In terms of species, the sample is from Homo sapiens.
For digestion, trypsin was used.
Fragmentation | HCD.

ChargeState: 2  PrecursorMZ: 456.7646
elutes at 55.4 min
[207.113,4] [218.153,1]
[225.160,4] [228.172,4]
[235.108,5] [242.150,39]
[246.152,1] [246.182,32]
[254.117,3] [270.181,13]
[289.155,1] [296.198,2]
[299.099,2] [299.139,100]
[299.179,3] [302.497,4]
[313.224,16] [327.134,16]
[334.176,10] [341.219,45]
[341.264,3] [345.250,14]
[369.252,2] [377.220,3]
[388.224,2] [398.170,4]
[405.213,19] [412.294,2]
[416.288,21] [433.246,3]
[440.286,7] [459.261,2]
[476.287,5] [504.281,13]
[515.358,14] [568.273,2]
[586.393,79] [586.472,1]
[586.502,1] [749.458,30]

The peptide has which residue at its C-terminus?
Lysine, written K.

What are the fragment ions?
a2 = 299.139, y6 = 586.393, internal-AVAV = 341.219, internal-AVA = 242.150, y2 = 246.182, y7 = 749.458, y4 = 416.288, internal-YAVA = 405.213, b2 = 327.134, y3 = 345.250, y5 = 515.358, internal-VAV = 270.181, internal-YAV = 334.176, internal-YA = 235.108, y2-H2O = 228.172, b3 = 398.170, internal-YA-CO = 207.113, internal-VAVV = 369.252, b5 = 568.273

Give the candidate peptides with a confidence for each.
YYAVAVVK
Certainty: secure

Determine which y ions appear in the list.
y2, y3, y4, y5, y6 and y7.

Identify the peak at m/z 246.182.
m/z 246.182 corresponds to y2, i.e. the last 2 residues (VK), charge 1+.